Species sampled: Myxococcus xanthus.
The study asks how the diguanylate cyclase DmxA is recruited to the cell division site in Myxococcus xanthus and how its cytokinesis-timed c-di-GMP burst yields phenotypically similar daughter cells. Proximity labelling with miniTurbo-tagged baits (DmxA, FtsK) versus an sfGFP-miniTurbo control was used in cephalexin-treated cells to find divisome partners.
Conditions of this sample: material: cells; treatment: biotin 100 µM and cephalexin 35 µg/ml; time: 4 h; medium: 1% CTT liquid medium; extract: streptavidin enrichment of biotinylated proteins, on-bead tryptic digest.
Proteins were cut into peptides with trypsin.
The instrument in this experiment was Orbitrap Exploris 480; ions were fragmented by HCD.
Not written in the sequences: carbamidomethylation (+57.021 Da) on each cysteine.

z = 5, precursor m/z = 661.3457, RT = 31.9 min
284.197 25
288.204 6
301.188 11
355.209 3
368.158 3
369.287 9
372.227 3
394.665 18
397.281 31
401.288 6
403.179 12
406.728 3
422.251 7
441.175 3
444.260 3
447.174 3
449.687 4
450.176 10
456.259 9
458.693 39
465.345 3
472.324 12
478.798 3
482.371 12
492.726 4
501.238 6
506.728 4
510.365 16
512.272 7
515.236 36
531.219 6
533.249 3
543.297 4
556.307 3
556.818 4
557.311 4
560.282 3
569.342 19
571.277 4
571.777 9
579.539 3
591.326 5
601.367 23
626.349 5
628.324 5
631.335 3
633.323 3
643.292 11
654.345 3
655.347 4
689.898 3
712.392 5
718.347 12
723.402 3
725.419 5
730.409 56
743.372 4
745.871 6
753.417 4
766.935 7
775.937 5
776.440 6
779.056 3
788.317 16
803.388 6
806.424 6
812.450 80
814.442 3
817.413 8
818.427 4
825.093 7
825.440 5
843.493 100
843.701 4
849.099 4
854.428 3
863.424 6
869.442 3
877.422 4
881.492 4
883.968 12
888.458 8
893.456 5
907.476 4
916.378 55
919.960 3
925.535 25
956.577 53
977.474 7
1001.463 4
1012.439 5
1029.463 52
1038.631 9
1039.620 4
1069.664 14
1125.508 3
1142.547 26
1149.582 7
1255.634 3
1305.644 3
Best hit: RAEVLPGKPYPLGATFDGQGVNFAVFSEHAK, high
Formula: C152H228N40O43
Precursor mass error: +1.1 ppm
Backbone bonds with an ion: 16 of 30
Protein's organism: Myxococcus xanthus
Identified fragments:
y3: 355.21
b4: 456.26
b10^2: 556.31
b5: 569.34
y5: 571.28
b13^2: 689.90
y6: 718.35
b7: 723.40
b14^2: 725.42
y14^2: 745.87
b15-H2O^2: 766.94
b15^2: 775.94
b15^2+i: 776.44
y15^2: 803.39
y7: 817.41
y8: 888.46
y10: 1149.58
y12: 1305.64
Probably mixed in: LGLLLPETLAPGK, 2+, precursor 661.41. Ions: b3 284.20, y3 301.19, y4 372.23, b4 397.28, b5 510.37, y8 812.45, y9 925.54